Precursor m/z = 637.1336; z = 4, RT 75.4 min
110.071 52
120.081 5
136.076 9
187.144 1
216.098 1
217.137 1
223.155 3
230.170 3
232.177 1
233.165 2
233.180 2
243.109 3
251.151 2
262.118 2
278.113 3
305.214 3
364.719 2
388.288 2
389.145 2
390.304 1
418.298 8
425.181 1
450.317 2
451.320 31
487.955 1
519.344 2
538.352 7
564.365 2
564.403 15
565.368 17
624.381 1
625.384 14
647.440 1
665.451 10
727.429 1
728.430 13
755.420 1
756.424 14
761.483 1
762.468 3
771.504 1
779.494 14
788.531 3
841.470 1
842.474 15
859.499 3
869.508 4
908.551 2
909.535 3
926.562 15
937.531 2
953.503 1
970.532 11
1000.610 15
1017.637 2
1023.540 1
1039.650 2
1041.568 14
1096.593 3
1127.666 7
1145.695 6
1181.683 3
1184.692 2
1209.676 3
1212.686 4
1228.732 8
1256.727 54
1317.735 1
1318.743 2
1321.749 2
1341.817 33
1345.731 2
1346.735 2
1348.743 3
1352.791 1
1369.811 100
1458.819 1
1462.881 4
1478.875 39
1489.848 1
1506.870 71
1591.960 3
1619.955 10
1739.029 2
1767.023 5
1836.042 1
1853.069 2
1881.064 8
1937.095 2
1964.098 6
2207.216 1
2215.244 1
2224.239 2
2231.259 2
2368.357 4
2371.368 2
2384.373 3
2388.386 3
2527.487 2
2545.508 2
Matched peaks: 451.320 [y1]; 564.403 [y2]; 665.451 [y3]; 779.494 [y4]; 926.562 [y5]; 1039.650 [y6]; 418.298 [b1]; 519.344 [b2]; 788.531 [b4]; 1000.610 [b6]; 1256.727 [b8]; 1369.811 [b9]; 1506.870 [b10]; 1619.955 [b11]; 1767.023 [b12]; 1881.064 [b13]; 647.440 [y3-H2O]; 761.483 [y4-H2O]; 762.468 [y4-NH3]; 908.551 [y5-H2O]; 909.535 [y5-NH3]; 771.504 [b4-NH3]; 1352.791 [b9-NH3]; 1489.848 [b10-NH3]; 1964.098 [b14-H2O]; 390.304 [a1]; 1228.732 [a8]; 1341.817 [a9]; 1478.875 [a10]; 1591.960 [a11]; 1739.029 [a12]; 1853.069 [a13]; 2545.508 [p]; 216.098 [NT internal]; 223.155 [LH-CO internal]; 251.151 [LH internal]; 262.118 [FN internal]; 110.071 [H immonium]; 120.081 [F immonium]; 305.214 [tag ion]
Suggested sequence: (tmtpro)-LTLRPDQQLHIFNTLK(tmtpro) [high]
Formula: C104[13C]14H195N27[15N]4O30
Precursor error: +0.6 ppm
Intensity explained: 70%
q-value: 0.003
Protein's organism: Rattus norvegicus
Observed mass: 2544.505 Da

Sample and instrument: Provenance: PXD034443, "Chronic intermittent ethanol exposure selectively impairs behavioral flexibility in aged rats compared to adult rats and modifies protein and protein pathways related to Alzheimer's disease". The sample analysed here came from Rattus norvegicus. The sample: material: hippocampus; time: aged (70 weeks old at start); tmt mix: ethanol gavage and water gavage rats; fraction: 22. The proteins had been digested by trypsin. Acquisition was done on Q Exactive HF.